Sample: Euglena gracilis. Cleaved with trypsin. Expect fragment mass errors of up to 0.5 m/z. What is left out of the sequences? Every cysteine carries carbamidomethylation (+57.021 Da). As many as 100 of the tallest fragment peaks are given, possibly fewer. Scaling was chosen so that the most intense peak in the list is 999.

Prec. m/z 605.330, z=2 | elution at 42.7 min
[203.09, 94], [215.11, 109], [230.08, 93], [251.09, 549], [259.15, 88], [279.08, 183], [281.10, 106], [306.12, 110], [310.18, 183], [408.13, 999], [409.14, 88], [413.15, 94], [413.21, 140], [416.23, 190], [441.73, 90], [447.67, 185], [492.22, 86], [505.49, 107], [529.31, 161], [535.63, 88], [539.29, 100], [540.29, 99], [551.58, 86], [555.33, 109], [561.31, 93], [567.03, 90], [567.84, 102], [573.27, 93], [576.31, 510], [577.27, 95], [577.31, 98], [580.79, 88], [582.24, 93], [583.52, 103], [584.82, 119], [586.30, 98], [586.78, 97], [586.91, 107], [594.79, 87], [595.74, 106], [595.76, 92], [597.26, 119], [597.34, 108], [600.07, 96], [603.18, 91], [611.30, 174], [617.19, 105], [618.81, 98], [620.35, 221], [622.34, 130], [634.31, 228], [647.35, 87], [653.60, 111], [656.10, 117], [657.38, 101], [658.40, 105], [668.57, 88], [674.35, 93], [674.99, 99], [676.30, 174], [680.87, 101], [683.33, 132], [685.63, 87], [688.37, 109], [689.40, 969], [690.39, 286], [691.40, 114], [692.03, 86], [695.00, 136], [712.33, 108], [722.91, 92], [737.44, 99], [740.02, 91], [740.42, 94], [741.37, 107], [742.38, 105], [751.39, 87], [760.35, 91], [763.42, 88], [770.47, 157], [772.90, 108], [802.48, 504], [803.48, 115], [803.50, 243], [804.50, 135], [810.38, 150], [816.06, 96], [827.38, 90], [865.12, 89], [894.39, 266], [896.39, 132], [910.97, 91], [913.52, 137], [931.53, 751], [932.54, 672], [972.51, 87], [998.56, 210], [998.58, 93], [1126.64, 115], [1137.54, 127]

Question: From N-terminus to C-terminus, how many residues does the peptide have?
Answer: Its length is 11 residues.

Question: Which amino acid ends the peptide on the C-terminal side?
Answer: Residue: lysine (K).

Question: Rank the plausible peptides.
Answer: MFEIISAAVTK (0.99)

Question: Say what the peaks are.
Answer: y2-H2O+ at 230.08, a2+ at 251.09, b2+ at 279.08, b3+ at 408.13, b3+ M+1 at 409.14, y6+ at 576.31, y6+ M+1 at 577.27, b5+ at 634.31, y7+ at 689.40, y7+ M+1 at 690.39, y8+ at 802.48, y8+ M+1 at 803.48, y9-H2O+ at 913.52, y9+ at 931.53

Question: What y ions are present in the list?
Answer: y6, y7, y8 and y9.

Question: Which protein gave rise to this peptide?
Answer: Small ribosomal subunit protein eS1 (A0A7L5NWN2), residues 166 to 176.